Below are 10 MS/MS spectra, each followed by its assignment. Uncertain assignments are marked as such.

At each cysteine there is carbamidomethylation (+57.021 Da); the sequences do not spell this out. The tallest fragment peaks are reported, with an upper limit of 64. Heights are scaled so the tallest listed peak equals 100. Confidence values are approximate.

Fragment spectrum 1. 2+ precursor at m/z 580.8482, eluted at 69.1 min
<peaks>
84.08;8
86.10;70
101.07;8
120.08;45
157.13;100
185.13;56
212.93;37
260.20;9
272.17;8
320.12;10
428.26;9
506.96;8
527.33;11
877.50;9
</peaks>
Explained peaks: 260.20 y2 +LK, 877.50 y8, 185.13 b2 +AI, 157.13 a2, 84.08 K-NH3 immonium, 86.10 L/I immonium, 101.07 Q immonium
Assignment: AIVSQLTSTLK
Certainty: strong, 90%
PTMs: none

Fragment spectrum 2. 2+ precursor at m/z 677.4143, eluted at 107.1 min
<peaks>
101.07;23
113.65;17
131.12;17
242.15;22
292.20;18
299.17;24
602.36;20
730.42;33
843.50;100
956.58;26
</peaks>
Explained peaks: 602.36 y5, 730.42 y6 +Q, 843.50 y7 +L, 956.58 y8 +I, 242.15 internal LQ, 299.17 internal GLQ, 101.07 Q immonium
Assignment: VGLQILQSLNLR
Certainty: strong, 90%
PTMs: none

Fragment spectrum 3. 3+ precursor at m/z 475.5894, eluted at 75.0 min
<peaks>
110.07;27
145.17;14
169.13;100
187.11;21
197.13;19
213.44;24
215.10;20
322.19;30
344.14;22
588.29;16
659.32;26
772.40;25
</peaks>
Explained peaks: 322.19 y2 +FR, 588.29 y4 +HE, 659.32 y5 +A, 772.40 y6 +L, 344.14 internal DVE, 110.07 H immonium
Assignment: IPVDVELAHEFR
Certainty: weak, 55%
Other contenders: VPVEVELAHEFR (very weak, 30%)
Another sequence also explains some of the peaks.

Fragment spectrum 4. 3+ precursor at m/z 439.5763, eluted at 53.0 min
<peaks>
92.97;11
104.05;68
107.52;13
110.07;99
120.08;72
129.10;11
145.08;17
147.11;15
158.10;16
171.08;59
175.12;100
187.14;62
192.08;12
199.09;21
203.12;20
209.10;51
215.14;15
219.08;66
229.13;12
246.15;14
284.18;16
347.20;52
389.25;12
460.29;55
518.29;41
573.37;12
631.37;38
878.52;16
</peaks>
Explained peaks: 175.12 y1 +R, 246.15 y2 +A, 347.20 y3 +T, 460.29 y4 +L, 573.37 y5 +L, 878.52 y8 +TGF, 229.13 y2-NH3, 203.12 a2, 187.14 internal LT-CO, 209.10 internal AH, 215.14 internal LT, 104.05 M immonium, 110.07 H immonium, 120.08 F immonium
Assignment: MVAHTGFLLTAR
Certainty: strong, 85%
Other contenders: MIGHTGFLITAR (very weak, 5%)
Another sequence also explains some of the peaks.
PTMs: none

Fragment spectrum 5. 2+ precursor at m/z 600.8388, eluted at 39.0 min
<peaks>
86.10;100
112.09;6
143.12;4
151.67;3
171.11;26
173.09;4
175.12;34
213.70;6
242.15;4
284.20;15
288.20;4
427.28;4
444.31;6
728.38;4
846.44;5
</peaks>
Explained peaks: 175.12 y1 +R, 288.20 y2 +L, 444.31 y3 +R, 846.44 y7, 171.11 b2 +VA, 242.15 b3 +A, 427.28 y3-NH3, 143.12 a2, 86.10 L/I immonium, 112.09 R-NH3 immonium
Assignment: VAAIEDASRLR
Certainty: strong, 95%
PTMs: none

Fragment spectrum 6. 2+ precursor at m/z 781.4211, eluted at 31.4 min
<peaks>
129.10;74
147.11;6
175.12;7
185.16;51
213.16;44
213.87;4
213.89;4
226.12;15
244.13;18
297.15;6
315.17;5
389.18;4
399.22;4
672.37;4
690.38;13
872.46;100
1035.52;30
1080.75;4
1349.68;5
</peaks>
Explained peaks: 175.12 y1 +R, 872.46 y8, 1035.52 y9 +Y, 1349.68 y12 +ADK, 213.16 b2 +VL, 399.22 b4 +AD, 690.38 b6 +KY, 672.37 b6-H2O, 185.16 a2, 244.13 internal DK, 315.17 internal ADK
Assignment: VLADKYPSATNVQR
Certainty: strong, 90%
PTMs: none

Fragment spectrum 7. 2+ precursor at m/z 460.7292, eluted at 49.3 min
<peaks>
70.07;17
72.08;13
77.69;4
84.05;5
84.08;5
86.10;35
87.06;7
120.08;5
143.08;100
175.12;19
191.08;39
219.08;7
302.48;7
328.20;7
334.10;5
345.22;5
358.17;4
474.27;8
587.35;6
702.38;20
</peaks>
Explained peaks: 175.12 y1 +R, 474.27 y4 +AID, 702.38 y6 +VE, 219.08 b2 +M(+15.99)A, 191.08 a2, 72.08 V immonium, 84.05 E-H2O immonium, 86.10 L/I immonium
Assignment: M(+15.99)AVEAIDR
Certainty: weak, 60%

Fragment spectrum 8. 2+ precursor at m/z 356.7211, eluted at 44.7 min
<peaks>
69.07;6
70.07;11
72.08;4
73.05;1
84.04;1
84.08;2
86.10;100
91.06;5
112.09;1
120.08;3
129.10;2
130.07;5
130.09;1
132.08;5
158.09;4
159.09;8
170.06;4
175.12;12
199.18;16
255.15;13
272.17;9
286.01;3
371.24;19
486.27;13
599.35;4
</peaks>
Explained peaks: -
Assignment: unassigned

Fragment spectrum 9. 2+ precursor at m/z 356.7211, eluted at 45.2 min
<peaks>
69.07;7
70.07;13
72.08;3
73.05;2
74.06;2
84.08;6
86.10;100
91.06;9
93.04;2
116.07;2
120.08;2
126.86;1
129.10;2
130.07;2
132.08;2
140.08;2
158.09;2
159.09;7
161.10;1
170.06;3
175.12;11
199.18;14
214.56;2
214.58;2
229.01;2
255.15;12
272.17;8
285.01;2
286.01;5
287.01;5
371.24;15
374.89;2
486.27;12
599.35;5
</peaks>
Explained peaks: -
Assignment: no reliable match

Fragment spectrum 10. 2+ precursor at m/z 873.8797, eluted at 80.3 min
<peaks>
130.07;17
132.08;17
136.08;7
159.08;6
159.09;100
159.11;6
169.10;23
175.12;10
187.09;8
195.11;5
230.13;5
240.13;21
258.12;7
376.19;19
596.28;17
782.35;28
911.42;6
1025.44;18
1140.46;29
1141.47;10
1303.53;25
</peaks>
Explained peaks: 175.12 y1 +R, 376.19 y3 +SN, 596.28 y5 +GY, 782.35 y6 +W, 911.42 y7 +E, 1025.44 y8 +N, 1140.46 y9 +D, 1303.53 y10 +Y, 169.10 b2-H2O, 240.13 b3-H2O, 159.11 a2, 159.08 internal SA, 230.13 internal AW-CO, 258.12 internal AW, 136.08 Y immonium, 159.09 W immonium
Assignment: VSAWYDNEWGYSNR
Certainty: strong, 90%
PTMs: none

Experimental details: Enzyme used for proteolysis: trypsin. MS used: Q Exactive HF.